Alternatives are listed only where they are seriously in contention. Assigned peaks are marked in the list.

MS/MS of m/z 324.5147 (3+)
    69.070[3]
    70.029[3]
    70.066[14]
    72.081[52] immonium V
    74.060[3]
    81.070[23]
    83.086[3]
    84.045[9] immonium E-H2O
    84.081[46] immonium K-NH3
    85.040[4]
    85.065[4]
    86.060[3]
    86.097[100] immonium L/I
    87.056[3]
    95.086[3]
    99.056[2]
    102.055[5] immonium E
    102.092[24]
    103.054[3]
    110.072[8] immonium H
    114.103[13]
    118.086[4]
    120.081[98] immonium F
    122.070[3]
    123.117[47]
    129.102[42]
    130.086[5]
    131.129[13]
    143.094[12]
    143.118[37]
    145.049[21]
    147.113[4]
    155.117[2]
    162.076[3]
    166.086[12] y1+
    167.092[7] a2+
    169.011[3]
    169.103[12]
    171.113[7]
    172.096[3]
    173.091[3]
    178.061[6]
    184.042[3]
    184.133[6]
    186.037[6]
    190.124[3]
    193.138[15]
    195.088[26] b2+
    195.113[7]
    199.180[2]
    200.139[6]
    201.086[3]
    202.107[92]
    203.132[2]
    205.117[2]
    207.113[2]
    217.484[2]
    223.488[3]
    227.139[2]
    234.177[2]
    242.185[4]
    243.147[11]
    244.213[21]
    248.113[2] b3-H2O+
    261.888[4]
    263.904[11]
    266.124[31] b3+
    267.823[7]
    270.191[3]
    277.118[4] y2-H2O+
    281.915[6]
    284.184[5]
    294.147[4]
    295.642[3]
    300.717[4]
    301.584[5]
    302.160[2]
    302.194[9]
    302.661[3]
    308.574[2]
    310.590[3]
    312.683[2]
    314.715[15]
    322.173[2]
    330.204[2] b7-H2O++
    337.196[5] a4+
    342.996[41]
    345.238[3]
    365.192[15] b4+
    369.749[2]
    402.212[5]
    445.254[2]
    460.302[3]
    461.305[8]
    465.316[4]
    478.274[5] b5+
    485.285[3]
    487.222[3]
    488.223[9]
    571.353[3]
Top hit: GHAVLKAEF
Confidence: high, 90%
Mods: none; Elemental formula: C45H70N12O12; Calculated mass: 970.5236 Da; Intensity explained: 38%; Cleavages seen: 5 of 8; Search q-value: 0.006; Protein match: Cullin-4A (CUL4A, Q13619); Location: 574-582; Measured neutral mass: 970.522 Da; Residues the ladder does not order: G1-H2, K6-E8

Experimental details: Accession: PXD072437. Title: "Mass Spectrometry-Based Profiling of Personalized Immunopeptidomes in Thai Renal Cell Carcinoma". The sample was sourced from Homo sapiens. Recorded for this sample: material: kidney tumour tissue; clinical group: renal cell carcinoma; extract: HLA class I immunopeptides (W6/32 immunoprecipitation); fraction: 2. Enzyme field: none; sample not digested. Source instrument: Q Exactive HF.